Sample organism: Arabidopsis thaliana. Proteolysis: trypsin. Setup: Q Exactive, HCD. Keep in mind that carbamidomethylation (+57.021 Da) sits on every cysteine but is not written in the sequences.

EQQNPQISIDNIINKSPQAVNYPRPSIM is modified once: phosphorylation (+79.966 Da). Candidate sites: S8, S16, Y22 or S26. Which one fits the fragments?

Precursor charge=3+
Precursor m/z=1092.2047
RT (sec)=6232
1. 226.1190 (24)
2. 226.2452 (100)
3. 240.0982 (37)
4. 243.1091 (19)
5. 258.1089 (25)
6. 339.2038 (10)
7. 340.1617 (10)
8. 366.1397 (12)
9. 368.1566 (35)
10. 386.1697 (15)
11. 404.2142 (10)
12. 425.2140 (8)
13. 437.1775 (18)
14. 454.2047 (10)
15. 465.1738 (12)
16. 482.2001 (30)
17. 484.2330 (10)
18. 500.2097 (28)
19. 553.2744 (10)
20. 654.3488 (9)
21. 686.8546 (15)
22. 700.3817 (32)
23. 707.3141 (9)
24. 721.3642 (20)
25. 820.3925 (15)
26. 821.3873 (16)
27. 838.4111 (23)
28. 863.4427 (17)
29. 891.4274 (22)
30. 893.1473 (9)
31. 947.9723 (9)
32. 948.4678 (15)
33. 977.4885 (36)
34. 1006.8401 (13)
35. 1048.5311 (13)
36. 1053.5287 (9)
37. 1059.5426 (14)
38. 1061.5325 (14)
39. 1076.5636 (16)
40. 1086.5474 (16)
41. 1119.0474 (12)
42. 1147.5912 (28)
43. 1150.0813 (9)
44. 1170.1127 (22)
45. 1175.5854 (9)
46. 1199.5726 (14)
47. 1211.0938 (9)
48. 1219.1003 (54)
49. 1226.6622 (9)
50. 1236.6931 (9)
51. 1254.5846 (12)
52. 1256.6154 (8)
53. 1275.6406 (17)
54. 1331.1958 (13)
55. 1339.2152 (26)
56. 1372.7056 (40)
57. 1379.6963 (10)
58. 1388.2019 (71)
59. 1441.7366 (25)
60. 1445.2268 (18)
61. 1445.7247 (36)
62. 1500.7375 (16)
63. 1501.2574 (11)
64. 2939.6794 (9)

Ion(s) y8 at 977.4885, y10 at 1147.5912 and y12 at 1372.7056: match for S16, no match for Y22. Looking at y15++ at 891.4274, y18++ at 1061.5325 and y19++ at 1119.0474, the match is with S16, not with S8. A modification at S16 accounts for y6 at 700.3817, y8 at 977.4885 and y12 at 1372.7056, whereas one at S26 does not. The modification is placed on S16, which gives EQQNPQISIDNIINKS(+79.97)PQAVNYPRPSIM.

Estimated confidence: secure, 99%
Assigned peaks: y6 700.3817 | y7 863.4427 | y8 977.4885 | y9 1076.5636 | y10 1147.5912 | y11 1275.6406 | y12 1372.7056 | y12++ 686.8546 | y15++ 891.4274 | y16++ 947.9723 | y18++ 1061.5325 | y19++ 1119.0474 | y20++ 1175.5854 | y21++ 1219.1003 | y24++ 1388.2019 | y25++ 1445.2268 | b2 258.1089 | b3 386.1697 | b4 500.2097 | b7 838.4111 | y13-H3PO4 1441.7366 | y13-H3PO4++ 721.3642 | y21-H3PO4++ 1170.1127 | y22-H3PO4++ 1226.6622 | y24-H3PO4++ 1339.2152 | y24-NH3++ 1379.6963 | y26-NH3++ 1500.7375 | b2-H2O 240.0982 | b3-H2O 368.1566 | b4-H2O 482.2001 | b6-H2O 707.3141 | b7-H2O 820.3925 | b7-NH3 821.3873 | prec-H3PO4+++ 1059.5426 | internal PQ 226.1190 | internal QN 243.1091 | internal PQI 339.2038 | internal QNP 340.1617 | internal PQISID 654.3488 | y16++ 13C 948.4678 | y25++ 13C 1445.7247